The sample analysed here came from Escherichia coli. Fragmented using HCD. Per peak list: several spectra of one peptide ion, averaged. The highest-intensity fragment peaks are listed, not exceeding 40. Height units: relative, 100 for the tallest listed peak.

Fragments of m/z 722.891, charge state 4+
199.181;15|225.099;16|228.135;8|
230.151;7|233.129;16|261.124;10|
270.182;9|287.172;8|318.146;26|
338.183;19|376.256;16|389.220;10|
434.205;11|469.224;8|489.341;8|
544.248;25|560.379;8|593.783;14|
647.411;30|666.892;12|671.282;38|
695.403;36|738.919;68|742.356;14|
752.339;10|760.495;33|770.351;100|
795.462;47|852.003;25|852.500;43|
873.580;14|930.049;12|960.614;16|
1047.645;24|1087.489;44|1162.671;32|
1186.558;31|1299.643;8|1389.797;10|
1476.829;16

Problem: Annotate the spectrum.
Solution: 376.256 (y3 +TKK), 489.341 (y4 +I), 560.379 (y5 +A), 647.411 (y6 +S), 760.495 (y7 +I), 873.580 (y8 +I), 960.614 (y9 +S), 1047.645 (y10 +S), 1162.671 (y11 +D), 666.892 (y13++ +GL), 1389.797 (y14 +G), 695.403 (y14++), 1476.829 (y15 +S), 738.919 (y15++), 795.462 (y16++ +L), 852.003 (y17++ +L), 930.049 (y19++ +GV), 225.099 (b2 +SH), 338.183 (b3 +L), 469.224 (b4 +M), 671.282 (b6 +SD), 770.351 (b7 +V), 434.205 (b8++ +P), 1087.489 (b10 +YG), 544.248 (b10++), 1186.558 (b11 +V), 593.783 (b11++), 1299.643 (b12 +L), 752.339 (b7-H2O), 742.356 (a7), 228.135 (int GGL), 230.151 (int TK), 233.129 (int PY-CO), 261.124 (int PY), 270.182 (int GVL), 318.146 (int PYG), 852.500 (y17++ M+1)

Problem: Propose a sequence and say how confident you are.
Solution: SHLMSDVPYGVLLSGGLDSSIISAITKK
Match confidence: near certain

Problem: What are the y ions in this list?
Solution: y3, y4, y5, y6, y7, y8, y9, y10, y11, y13, y14, y15, y16, y17 and y19.

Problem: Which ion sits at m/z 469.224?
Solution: The annotation at m/z 469.224 is b4, which stands for the first 4 residues (SHLM), charge 1+.

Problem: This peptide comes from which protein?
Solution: Asparagine synthetase B [glutamine-hydrolyzing] (asnB, P22106), residues 222 to 249.